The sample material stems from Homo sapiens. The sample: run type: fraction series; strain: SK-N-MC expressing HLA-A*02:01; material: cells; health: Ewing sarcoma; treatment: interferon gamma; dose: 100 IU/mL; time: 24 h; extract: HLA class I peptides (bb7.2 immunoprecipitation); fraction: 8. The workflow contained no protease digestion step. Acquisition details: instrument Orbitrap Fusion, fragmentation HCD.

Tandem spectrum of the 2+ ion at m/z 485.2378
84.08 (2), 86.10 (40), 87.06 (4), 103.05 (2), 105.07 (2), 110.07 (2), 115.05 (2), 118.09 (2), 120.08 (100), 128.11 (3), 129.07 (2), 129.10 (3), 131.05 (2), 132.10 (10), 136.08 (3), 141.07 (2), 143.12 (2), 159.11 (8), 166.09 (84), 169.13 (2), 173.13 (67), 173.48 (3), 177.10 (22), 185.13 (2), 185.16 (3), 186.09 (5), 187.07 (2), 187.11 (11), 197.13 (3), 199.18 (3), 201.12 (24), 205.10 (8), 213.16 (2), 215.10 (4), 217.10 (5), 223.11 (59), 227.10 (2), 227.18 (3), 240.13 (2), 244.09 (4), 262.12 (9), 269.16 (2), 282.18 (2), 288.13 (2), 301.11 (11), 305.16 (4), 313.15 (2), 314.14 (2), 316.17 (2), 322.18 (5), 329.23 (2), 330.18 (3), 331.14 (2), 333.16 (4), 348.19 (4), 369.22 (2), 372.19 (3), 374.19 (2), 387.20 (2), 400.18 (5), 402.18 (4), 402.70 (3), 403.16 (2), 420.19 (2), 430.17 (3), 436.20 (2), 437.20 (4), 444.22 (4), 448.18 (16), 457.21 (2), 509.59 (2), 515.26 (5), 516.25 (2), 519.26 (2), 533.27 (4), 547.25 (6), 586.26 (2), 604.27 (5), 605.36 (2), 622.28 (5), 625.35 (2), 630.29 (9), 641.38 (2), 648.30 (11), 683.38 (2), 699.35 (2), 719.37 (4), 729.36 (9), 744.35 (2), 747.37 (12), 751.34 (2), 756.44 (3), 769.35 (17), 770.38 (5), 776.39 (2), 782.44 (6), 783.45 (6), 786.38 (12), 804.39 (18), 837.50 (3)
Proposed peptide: SIFGGADVGF - 0.99
Error: +0.7 ppm
Intensity explained: 74%
Source protein: UV radiation resistance-associated gene protein (UVRAG, Q9P2Y5)
Precursor neutral mass: 968.461 Da
Residues the ladder does not order: S1-I2, G4-A6
Explained peaks:
y1: 166.09
y2: 223.11
y3: 322.18
y4: 437.20
y7: 622.28
y8: 769.35
b2: 201.12
b3: 348.19
b6: 533.27
b7: 648.30
b8: 747.37
b9: 804.39
y2-H2O: 205.10
y6-H2O: 547.25
y7-H2O: 604.27
y8-H2O: 751.34
b3-H2O: 330.18
b4-H2O: 387.20
b5-H2O: 444.22
b6-H2O: 515.26
b7-H2O: 630.29
b8-H2O: 729.36
b9-H2O: 786.38
a2: 173.13
a8: 719.37
a9: 776.39
internal-GG-CO: 87.06
internal-GG: 115.05
internal-GA: 129.07
internal-GGA: 186.09
internal-AD: 187.07
internal-DV-CO: 187.11
internal-DV: 215.10
internal-GAD: 244.09
internal-FGG: 262.12
internal-GGAD: 301.11
internal-FGGA: 333.16
immonium L/I: 86.10
immonium F: 120.08